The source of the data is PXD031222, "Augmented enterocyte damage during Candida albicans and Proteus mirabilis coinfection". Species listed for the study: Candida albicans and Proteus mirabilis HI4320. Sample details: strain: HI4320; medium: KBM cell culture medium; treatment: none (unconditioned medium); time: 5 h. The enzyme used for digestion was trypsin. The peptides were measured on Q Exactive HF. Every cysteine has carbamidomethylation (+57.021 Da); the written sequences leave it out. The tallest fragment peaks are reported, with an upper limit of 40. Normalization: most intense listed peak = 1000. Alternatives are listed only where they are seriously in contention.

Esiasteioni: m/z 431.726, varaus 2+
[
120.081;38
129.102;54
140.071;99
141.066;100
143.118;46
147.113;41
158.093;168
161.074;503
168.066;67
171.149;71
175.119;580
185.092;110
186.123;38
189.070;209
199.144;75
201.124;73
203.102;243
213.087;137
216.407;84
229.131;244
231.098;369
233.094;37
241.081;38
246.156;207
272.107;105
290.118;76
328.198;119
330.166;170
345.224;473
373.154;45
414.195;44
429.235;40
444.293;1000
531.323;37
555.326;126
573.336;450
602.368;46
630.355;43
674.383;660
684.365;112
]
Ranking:
1. GMTEVVAR [0.99]
Mods: none
Chemical formula: C35H63N11O12S
Monoisotopic mass: 861.4378 Da
Explained intensity: 84%
Backbone bonds with an ion: 6 of 7
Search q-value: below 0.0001
Source protein: Phosphate acetyltransferase (pta, B4EZE0)
Species: Proteus mirabilis
Order taken from the database: G1-M2
Peak identities:
175.119,y1
246.156,y2
345.224,y3
444.293,y4
573.336,y5
674.383,y6
189.070,b2
290.118,b3
158.093,y1-NH3
229.131,y2-NH3
328.198,y3-NH3
555.326,y5-H2O
272.107,b3-H2O
161.074,a2
171.149,internal-VV-CO
199.144,internal-VV
203.102,internal-TE-CO
213.087,internal-TE-H2O
231.098,internal-TE
233.094,internal-MT
330.166,internal-TEV
429.235,internal-TEVV